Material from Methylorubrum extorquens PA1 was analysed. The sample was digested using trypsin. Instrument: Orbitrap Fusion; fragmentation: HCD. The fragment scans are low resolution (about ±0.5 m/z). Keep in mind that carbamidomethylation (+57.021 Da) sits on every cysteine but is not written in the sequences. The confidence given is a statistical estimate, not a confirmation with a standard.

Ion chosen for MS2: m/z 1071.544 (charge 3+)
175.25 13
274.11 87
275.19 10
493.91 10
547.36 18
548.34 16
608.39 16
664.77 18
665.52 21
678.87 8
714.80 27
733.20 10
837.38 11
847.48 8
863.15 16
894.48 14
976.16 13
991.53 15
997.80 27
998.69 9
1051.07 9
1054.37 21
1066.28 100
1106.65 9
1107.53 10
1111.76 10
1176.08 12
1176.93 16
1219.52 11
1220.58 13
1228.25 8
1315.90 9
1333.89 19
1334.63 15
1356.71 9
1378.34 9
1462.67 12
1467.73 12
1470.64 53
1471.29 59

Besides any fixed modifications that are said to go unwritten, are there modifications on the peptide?
Modifications to report: none.

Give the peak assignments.
175.25	y1
274.11	y2
547.36	y5
991.53	y9
1106.65	y10
1356.71	y12
678.87	y12++
837.38	y15++
1228.25	y22++
493.91	b9++
608.39	b11++
664.77	b12++
714.80	b13++
997.80	b18++
1054.37	b19++
1111.76	b20++
1176.08	b21++
1333.89	b24++
1470.64	b27++
1467.73	y13-NH3

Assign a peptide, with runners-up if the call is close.
YANGRPVEVTQIVLSTQHLDESLDSADVR, 0.99

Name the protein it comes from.
S-adenosylmethionine synthase (metK, A9W731), residues 178 to 206.

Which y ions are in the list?
y1, y2, y5, y9, y10, y12, y15 and y22.

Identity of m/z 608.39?
That peak, m/z 608.39, is b11++: the first 11 residues (YANGRPVEVTQ), charge 2+.